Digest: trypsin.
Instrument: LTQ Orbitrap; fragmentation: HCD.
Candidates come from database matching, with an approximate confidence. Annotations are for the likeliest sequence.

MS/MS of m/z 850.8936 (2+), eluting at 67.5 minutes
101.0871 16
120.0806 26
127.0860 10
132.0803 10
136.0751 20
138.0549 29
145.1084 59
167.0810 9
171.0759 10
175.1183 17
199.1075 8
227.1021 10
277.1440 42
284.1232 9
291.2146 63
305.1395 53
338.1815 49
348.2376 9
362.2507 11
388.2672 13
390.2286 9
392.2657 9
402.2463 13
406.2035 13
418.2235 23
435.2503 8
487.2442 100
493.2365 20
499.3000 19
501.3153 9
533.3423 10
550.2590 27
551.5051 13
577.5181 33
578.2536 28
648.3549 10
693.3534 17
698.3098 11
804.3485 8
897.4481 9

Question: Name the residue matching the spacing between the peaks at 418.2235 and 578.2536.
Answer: The two peaks differ by 160.0301; this matches cysteine (C) with carbamidomethylation, residue mass 160.0306.

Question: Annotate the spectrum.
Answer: F immonium at 120.0806, whole tag at 145.1084, y_1 at 175.1183, a_1 at 277.1440, int. PEG at 284.1232, b_1 at 305.1395, a_2 at 390.2286, y_4 at 406.2035, b_2 at 418.2235, y_5 at 493.2365, a_3 at 550.2590, b_3 at 578.2536, y_7 at 693.3534, b_5 at 804.3485, y_9 at 897.4481

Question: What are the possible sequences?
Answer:
1) [iTRAQ4plex]-C[Carbamidomethyl]LC[Carbamidomethyl]PEGFSLSSSGR, 99%

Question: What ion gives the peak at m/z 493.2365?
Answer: m/z 493.2365 is labelled y_5, which refers to the last 5 residues (SSSGR), charge 1+.

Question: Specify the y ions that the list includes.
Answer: y1, y4, y5, y7 and y9.

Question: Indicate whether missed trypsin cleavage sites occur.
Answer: Missed sites: 0.

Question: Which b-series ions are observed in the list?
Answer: b1, b2, b3 and b5.